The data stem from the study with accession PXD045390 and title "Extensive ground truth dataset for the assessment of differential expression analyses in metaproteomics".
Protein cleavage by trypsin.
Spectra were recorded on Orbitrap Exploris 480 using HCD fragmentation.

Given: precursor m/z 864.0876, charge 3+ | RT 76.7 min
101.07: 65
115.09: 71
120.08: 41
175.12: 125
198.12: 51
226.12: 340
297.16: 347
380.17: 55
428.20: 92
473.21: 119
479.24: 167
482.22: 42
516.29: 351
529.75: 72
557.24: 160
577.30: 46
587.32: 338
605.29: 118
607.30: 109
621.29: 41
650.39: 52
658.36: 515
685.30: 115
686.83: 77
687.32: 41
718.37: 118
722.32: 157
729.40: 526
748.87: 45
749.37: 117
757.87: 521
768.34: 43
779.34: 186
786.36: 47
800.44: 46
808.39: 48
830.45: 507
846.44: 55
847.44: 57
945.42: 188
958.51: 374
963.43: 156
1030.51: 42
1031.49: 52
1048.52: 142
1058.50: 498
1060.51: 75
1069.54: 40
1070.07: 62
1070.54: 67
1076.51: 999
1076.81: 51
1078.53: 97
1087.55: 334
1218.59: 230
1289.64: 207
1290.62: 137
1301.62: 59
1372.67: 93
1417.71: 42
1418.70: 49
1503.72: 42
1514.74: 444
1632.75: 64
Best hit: GGHGAVQDGPSIPQAMEQTAAAGNAVR (confidence 80%); alternatively GGHGAVQDGSPLPQAMEQTAAAGNAVR (confidence 15%)
Neutral mass: 2589.241 Da
Labelled peaks under the best match: 175.12 -> y1, 516.29 -> y5, 587.32 -> y6, 658.36 -> y7, 729.40 -> y8, 830.45 -> y9, 958.51 -> y10, 1087.55 -> y11, 1218.59 -> y12, 1289.64 -> y13, 1417.71 -> y14, 1514.74 -> y15, 757.87 -> y15++, 380.17 -> b5, 479.24 -> b6, 607.30 -> b7, 722.32 -> b8, 779.34 -> b9, 963.43 -> b11, 482.22 -> b11++, 1076.51 -> b12, 1301.62 -> b14, 1372.67 -> b15, 686.83 -> b15++, 1503.72 -> b16, 1632.75 -> b17, 1069.54 -> y11-H2O, 1070.54 -> y11-NH3, 748.87 -> y15-H2O++, 749.37 -> y15-NH3++, 945.42 -> b11-H2O, 473.21 -> b11-H2O++, 1058.50 -> b12-H2O, 529.75 -> b12-H2O++, 1048.52 -> a12, 198.12 -> int PQ-CO, 226.12 -> int PQ, 297.16 -> int PQA, 428.20 -> int PQAM, 557.24 -> int PQAME, 685.30 -> int PQAMEQ, 101.07 -> Q immonium